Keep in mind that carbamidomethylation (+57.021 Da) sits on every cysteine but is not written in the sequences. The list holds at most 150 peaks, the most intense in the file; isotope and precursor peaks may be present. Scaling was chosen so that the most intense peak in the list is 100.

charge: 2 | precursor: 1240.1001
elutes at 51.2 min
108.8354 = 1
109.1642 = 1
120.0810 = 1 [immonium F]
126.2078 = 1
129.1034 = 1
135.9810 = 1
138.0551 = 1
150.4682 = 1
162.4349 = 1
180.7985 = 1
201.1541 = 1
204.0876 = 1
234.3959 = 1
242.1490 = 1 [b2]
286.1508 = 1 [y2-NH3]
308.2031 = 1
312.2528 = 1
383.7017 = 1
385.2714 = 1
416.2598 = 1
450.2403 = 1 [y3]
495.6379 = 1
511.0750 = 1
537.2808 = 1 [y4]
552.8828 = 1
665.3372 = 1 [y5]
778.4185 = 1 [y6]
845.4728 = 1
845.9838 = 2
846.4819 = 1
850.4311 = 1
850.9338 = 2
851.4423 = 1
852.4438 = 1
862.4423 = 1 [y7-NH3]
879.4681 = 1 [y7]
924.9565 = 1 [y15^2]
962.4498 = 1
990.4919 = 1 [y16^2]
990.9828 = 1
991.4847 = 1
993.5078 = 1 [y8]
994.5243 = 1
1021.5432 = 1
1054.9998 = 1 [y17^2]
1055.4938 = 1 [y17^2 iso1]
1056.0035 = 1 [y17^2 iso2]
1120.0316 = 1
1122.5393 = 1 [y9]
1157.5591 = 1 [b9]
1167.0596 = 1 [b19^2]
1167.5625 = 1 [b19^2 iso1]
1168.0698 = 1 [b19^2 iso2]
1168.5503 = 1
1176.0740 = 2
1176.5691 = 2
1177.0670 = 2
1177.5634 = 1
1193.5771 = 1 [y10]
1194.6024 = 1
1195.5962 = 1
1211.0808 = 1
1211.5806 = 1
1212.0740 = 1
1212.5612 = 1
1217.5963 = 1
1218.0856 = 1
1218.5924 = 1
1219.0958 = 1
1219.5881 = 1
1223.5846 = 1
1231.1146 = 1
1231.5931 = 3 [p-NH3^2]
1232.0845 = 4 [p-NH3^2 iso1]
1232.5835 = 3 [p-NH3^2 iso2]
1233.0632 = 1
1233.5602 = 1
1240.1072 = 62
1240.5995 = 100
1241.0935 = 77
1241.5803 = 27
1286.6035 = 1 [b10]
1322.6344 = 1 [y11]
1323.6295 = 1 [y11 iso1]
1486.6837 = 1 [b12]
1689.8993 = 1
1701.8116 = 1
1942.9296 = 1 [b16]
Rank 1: LQEEMLQREEAENTLQSFRQ
Match confidence: 0.99
Precursor error: +1.9 ppm
Matched intensity: 7%
Cleavages seen: 14 of 19
Taxon: Homo sapiens
Precursor neutral mass: 2478.186 Da
Order not fixed by the main ion series: L1-Q2, L6-E9, F18-R19

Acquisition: Sample from Homo sapiens. Deep proteome mapping of normal healthy human ureter tissue. Whole-tissue protein extract was prefractionated by OFFGel isoelectric focusing into 12 fractions, each digested and analysed separately, and the resulting proteome was compared qualitatively with urine, urinary exosome, kidney, bladder and prostate databases. The sample: run type: fraction series; material: ureter tissue; clinical group: healthy; extract: whole tissue protein extract, OFFGel isoelectric focusing prefractionation, tryptic digest; method: Q Exactive, 120 min reversed-phase gradient, DDA; fraction: OFFGel fraction 3. Fragmentation: HCD.